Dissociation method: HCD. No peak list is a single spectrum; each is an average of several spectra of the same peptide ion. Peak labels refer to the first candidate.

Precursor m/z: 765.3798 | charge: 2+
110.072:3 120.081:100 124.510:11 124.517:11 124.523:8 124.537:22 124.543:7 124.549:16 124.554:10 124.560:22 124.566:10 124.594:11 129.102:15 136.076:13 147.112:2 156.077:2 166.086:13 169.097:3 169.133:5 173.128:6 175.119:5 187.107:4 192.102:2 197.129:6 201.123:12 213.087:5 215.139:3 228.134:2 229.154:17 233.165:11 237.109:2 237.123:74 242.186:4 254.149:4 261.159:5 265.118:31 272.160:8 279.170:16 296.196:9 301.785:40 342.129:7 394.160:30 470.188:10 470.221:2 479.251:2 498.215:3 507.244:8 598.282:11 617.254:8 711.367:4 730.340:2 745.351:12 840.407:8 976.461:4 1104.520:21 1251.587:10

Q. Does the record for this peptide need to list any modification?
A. No, there is none to report.

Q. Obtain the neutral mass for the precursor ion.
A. Multiplying (m/z − 1.00728) by 2 gives a neutral mass of 1528.745 Da.

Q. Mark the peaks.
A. 166.086: y1, 279.170: y2, 265.118: b2, 394.160: b3, 507.244: b4, 976.461: b8, 1104.520: b9, 1251.587: b10, 261.159: y2-H2O, 237.123: a2, 479.251: a4, 213.087: internal PD, 242.186: internal IK, 342.129: internal PDE, 470.188: internal PDEQ, 470.221: internal KPDE, 617.254: internal PDEQF, 730.340: internal PDEQFL, 120.081: F immonium, 136.076: Y immonium

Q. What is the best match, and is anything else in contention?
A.
1. TYEIKPDEQFLF, probability 0.99

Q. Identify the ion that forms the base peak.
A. m/z 120.081 = F immonium; the immonium ion of phenylalanine.

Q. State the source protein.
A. Quinone oxidoreductase 1 (qorA, P28304), residues 135 to 146.

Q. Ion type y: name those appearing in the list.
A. y1 and y2.

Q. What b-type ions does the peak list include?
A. b2, b3, b4, b8, b9 and b10.